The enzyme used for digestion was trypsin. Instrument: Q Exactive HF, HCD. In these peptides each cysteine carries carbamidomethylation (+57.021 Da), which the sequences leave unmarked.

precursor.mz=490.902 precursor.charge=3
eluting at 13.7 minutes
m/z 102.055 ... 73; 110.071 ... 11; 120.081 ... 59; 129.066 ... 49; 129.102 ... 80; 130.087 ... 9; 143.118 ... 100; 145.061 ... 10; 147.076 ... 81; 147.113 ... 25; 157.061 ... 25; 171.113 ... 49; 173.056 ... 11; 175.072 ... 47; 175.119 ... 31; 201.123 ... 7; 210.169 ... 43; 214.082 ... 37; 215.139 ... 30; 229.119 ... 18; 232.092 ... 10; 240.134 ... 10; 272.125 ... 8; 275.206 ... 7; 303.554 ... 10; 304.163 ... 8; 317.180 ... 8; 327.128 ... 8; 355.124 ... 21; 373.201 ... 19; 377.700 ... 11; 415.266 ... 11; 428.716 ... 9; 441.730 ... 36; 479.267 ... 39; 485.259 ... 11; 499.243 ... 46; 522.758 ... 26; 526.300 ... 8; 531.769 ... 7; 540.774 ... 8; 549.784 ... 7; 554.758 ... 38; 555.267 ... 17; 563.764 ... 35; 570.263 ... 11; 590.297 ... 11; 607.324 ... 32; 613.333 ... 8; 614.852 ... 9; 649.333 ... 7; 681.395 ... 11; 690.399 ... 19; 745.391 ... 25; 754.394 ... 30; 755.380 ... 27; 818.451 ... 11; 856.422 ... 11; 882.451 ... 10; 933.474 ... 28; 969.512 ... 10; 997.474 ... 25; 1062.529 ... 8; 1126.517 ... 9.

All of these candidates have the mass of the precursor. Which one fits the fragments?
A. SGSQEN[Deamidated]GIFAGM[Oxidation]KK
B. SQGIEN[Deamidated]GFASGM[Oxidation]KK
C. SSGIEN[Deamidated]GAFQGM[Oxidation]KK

C, sequence SSGIEN[Deamidated]GAFQGM[Oxidation]KK. Matched b and y ions: 6 for A, 4 for B and 16 for C.

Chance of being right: 99%
Ions assigned: internal GI-CO = 143.118, a(2) = 147.076, y(1)-H2O = 129.102, imm. E = 102.055, imm. F = 120.081, internal GA = 129.066, internal GI = 171.113, b(2) = 175.072, y(9)^2 = 499.243, y(4) = 479.267, y(10)-H2O^2 = 554.758, b(3)-H2O = 214.082, y(8)^2 = 441.730, y(10)^2 = 563.764, y(5) = 607.324, y(6) = 754.394, y(9)-CH4SO = 933.474, b(2)-H2O = 157.061, y(1) = 147.113, y(9) = 997.474, y(6)-CH4SO = 690.399, y(4)-CH4SO = 415.266, internal N[Deamidated]G = 173.056, y(8)-CH4SO = 818.451, y(6)^2 = 377.700, y(5)-NH3 = 590.297, internal SG = 145.061, y(8) = 882.451, y(4)^2 = 240.134, b(3) = 232.092, y(1)-NH3 = 130.087, y(10) = 1126.517, y(5)^2 = 304.163, y(10)-CH4SO = 1062.529, y(2) = 275.206, y(10)-CH4SO^2 = 531.769